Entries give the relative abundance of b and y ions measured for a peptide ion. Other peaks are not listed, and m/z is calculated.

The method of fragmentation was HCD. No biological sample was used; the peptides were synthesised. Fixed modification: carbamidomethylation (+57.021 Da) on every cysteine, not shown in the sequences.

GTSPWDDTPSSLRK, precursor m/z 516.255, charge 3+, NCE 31
```text
#1 [147.113, 43] (y1)
#2 [159.076, 164] (b2)
#3 [208.653, 4] (y3++)
#4 [246.108, 14] (b3)
#5 [252.169, 14] (y4++)
#6 [295.685, 5] (y5++)
#7 [303.214, 37] (y2)
#8 [344.211, 441] (y6++)
#9 [394.735, 163] (y7++)
#10 [416.298, 44] (y3)
#11 [452.248, 75] (y8++)
#12 [503.330, 161] (y4)
#13 [509.762, 247] (y9++)
#14 [529.241, 6] (b5)
#15 [590.362, 241] (y5)
#16 [602.801, 481] (y10++)
#17 [651.328, 1000] (y11++)
#18 [687.415, 553] (y6)
#19 [694.844, 391] (y12++)
#20 [745.368, 5] (y13++)
#21 [788.462, 167] (y7)
#22 [903.489, 105] (y8)
#23 [1018.516, 193] (y9)
#24 [1204.596, 82] (y10)
```

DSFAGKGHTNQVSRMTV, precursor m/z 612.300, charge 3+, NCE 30
```text
#1 [110.071, 29] (H immonium)
#2 [118.086, 42] (y1)
#3 [203.066, 193] (b2)
#4 [219.134, 37] (y2)
#5 [350.135, 173] (b3)
#6 [350.174, 24] (y3)
#7 [400.688, 74] (b8++)
#8 [421.172, 77] (b4)
#9 [451.212, 86] (b9++)
#10 [478.193, 11] (b5)
#11 [506.276, 43] (y4)
#12 [508.233, 105] (b10++)
#13 [518.266, 32] (y9++)
#14 [572.263, 124] (b11++)
#15 [586.796, 59] (y10++)
#16 [593.308, 419] (y5)
#17 [606.288, 438] (b6)
#18 [615.306, 134] (y11++)
#19 [621.797, 30] (b12++)
#20 [663.310, 14] (b7)
#21 [679.354, 121] (y12++)
#22 [692.376, 330] (y6)
#23 [707.865, 791] (y13++)
#24 [743.383, 1000] (y14++)
#25 [800.369, 98] (b8)
#26 [808.884, 71] (b15++)
#27 [816.917, 353] (y15++)
#28 [820.435, 186] (y7)
#29 [859.407, 28] (b16++)
#30 [860.433, 25] (y16++)
#31 [901.416, 16] (b9)
#32 [934.477, 166] (y8)
#33 [1015.459, 10] (b10)
#34 [1035.525, 104] (y9)
#35 [1172.584, 22] (y10)
#36 [1229.606, 30] (y11)
```

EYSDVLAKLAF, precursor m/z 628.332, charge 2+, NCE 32
```text
#1 [166.086, 1000] (y1)
#2 [237.123, 348] (y2)
#3 [293.113, 337] (b2)
#4 [350.207, 75] (y3)
#5 [380.145, 25] (b3)
#6 [478.302, 558] (y4)
#7 [495.172, 205] (b4)
#8 [549.340, 807] (y5)
#9 [594.241, 135] (b5)
#10 [662.424, 760] (y6)
#11 [707.325, 88] (b6)
#12 [761.492, 211] (y7)
#13 [778.362, 99] (b7)
#14 [876.519, 149] (y8)
#15 [906.457, 61] (b8)
#16 [963.551, 380] (y9)
#17 [1019.541, 148] (b9)
#18 [1090.578, 118] (b10)
```